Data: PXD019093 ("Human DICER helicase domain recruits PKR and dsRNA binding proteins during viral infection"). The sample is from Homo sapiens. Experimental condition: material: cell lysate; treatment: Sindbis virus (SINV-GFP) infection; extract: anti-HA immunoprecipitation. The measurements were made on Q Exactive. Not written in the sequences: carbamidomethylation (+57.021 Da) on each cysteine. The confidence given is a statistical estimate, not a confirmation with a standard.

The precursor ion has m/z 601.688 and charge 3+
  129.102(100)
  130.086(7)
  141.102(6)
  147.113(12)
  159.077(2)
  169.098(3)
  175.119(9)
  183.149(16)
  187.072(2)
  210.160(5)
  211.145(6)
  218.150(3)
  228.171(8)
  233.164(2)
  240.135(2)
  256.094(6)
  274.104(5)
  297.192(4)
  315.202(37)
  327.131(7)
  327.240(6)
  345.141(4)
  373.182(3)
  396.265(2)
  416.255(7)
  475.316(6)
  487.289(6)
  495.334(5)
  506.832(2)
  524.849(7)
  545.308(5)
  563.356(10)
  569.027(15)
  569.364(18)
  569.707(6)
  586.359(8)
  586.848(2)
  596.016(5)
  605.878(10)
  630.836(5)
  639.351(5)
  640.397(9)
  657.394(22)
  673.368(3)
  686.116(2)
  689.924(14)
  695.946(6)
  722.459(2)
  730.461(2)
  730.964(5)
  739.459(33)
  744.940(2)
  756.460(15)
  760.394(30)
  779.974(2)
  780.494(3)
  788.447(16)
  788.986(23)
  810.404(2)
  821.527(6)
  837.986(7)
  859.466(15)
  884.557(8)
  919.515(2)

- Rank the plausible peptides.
  #1 KVVVS(ph)PTKKVAVATPAK (confidence 99%)

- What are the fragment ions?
  y1-H2O at 129.102; y1-NH3 at 130.086; PA-CO internal at 141.102; y1 at 147.113; PA internal at 169.098; b2-H2O at 210.160; b2-NH3 at 211.145; y2 at 218.150; b2 at 228.171; y3-H2O at 297.192; y3 at 315.202; b3 at 327.240; y4 at 416.255; b9-H3PO4 2+ at 475.316; y5 at 487.289; b5-H3PO4 at 495.334; y10 2+ at 506.832; b10-H3PO4 2+ at 524.849; precursor-H3PO4 3+ at 569.027; precursor-H3PO4 3+ iso1 at 569.364; precursor-H3PO4 3+ iso2 at 569.707; y6 at 586.359; precursor-NH3 3+ at 596.016; y12 2+ at 605.878; y13-H3PO4 2+ at 640.397; y7 at 657.394; y14-H3PO4 2+ at 689.924; b14-H3PO4 2+ at 695.946; b14 2+ at 744.940; y8 at 756.460; b16-H3PO4 2+ at 779.974; y15 2+ at 788.447; y16-H3PO4 2+ at 788.986; b8-H3PO4 at 821.527; y16 2+ at 837.986; y9 at 884.557; b8 at 919.515